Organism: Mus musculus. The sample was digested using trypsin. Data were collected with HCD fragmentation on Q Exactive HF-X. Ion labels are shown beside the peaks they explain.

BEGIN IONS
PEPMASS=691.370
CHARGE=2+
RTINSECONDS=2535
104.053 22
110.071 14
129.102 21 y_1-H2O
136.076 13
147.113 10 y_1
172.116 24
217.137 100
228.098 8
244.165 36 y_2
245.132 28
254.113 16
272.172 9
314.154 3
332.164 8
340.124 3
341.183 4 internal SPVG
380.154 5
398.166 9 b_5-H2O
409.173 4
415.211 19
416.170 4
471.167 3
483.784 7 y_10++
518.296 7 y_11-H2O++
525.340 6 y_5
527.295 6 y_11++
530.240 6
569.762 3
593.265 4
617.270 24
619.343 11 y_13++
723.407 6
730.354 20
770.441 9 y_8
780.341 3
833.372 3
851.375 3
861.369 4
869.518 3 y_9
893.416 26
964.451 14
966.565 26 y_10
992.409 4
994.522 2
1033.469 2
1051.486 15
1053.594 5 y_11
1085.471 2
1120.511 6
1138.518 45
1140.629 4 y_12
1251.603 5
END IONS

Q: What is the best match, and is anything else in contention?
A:
  GSPSSPVGSTPAIPK | confident
Looks chimeric with: MLSSAYISDHMK, charge 2, m/z 691.83; its peaks: b_2 245.132, b_3 332.164, y_3 415.211, y_4 530.240, y_5 617.270, y_6 730.354, y_7 893.416, y_8 964.451, y_9 1051.486, y_10 1138.518, y_11 1251.603